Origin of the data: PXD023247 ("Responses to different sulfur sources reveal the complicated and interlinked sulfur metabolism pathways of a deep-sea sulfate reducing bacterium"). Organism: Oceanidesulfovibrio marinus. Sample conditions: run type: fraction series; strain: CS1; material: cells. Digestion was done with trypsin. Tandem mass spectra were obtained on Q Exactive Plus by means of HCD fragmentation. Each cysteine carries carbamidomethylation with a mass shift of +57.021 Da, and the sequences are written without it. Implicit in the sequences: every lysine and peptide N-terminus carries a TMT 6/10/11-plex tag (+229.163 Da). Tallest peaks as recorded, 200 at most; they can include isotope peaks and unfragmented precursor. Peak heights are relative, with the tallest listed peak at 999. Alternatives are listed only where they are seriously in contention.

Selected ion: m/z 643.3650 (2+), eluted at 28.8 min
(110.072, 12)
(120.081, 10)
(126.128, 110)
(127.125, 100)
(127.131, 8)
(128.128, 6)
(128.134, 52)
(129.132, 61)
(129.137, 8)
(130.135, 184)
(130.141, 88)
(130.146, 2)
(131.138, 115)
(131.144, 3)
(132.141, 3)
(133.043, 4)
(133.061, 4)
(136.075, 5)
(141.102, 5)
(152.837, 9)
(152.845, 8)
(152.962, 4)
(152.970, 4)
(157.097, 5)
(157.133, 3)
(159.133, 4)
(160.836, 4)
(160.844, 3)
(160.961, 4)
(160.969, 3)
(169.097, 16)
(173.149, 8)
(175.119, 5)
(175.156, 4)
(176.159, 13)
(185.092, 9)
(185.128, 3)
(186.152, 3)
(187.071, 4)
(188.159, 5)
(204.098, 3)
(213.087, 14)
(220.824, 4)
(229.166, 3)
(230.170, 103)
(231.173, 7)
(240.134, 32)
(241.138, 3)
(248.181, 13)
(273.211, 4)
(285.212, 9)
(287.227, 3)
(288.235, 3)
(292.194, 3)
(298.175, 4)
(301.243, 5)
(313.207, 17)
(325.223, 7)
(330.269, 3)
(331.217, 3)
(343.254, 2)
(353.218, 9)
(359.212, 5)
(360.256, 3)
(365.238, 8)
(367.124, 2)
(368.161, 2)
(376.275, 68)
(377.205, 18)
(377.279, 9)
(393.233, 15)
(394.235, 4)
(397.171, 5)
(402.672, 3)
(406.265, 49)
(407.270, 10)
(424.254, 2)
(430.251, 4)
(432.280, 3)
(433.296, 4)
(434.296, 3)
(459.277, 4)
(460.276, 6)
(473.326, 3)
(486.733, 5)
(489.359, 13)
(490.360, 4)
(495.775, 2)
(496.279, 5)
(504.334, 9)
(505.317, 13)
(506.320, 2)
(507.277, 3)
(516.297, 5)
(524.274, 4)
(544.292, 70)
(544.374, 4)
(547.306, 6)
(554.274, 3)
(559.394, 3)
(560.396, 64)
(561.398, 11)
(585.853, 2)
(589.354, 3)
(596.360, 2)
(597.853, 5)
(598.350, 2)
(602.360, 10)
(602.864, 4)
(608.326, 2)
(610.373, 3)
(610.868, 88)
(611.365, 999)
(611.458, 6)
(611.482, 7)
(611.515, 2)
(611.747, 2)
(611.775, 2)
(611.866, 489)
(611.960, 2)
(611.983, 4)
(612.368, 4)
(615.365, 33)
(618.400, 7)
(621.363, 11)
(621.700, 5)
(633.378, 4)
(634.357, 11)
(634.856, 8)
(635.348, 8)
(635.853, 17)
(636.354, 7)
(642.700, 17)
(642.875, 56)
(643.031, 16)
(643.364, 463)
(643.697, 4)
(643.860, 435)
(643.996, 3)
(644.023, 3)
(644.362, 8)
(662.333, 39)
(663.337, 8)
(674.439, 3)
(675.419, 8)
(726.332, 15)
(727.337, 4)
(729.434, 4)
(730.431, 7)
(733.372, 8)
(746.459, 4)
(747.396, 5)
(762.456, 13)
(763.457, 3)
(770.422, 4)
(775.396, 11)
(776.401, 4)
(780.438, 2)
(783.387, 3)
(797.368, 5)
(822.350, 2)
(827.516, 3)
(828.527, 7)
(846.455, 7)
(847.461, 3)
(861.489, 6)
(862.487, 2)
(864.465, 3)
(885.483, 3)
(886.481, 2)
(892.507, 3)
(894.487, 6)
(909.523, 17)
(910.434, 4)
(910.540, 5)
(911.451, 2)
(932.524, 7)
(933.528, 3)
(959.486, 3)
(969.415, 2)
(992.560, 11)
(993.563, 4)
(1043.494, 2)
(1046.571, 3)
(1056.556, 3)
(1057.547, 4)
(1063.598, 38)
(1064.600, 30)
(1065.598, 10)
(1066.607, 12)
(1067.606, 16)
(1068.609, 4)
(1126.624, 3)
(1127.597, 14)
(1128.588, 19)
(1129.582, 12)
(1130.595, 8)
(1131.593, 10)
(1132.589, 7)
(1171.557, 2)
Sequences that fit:
  M(+15.99)FSDAIK	0.90
Modified residues: oxidation on M1 | Elemental formula: C52[13C]8H98N10[15N]2O16S | Mass error: +0.1 ppm | Cleavages seen: 6 of 6 | Precursor neutral mass: 1284.715 Da | Residues whose order the peaks leave open: none
Fragment ions: 120.08: immonium F | 126.13: reporter | 127.13: reporter | 127.13: reporter | 128.13: reporter | 128.13: reporter | 129.13: reporter | 129.14: reporter | 130.14: reporter | 130.14: reporter | 130.15: reporter | 131.14: reporter | 131.14: reporter | 132.14: reporter isotope | 230.17: whole tag | 231.17: whole tag isotope | 376.28: y1 | 377.21: b1 | 377.28: y1 isotope | 460.28: b2-CH4SO | 489.36: y2 | 490.36: y2 isotope | 496.28: a2 | 524.27: b2 | 547.31: b3-CH4SO | 560.40: y3 | 561.40: y3 isotope | 611.37: prec-CH4SO^2 | 634.36: prec-H2O^2 | 634.86: prec-H2O^2 isotope | 643.36: prec^2 | 643.86: prec^2 isotope | 644.36: prec^2 2nd isotope | 662.33: b4-CH4SO | 663.34: b4-CH4SO isotope | 675.42: y4 | 726.33: b4 | 727.34: b4 isotope | 733.37: b5-CH4SO | 762.46: y5 | 763.46: y5 isotope | 797.37: b5 | 846.46: b6-CH4SO | 847.46: b6-CH4SO isotope | 909.52: y6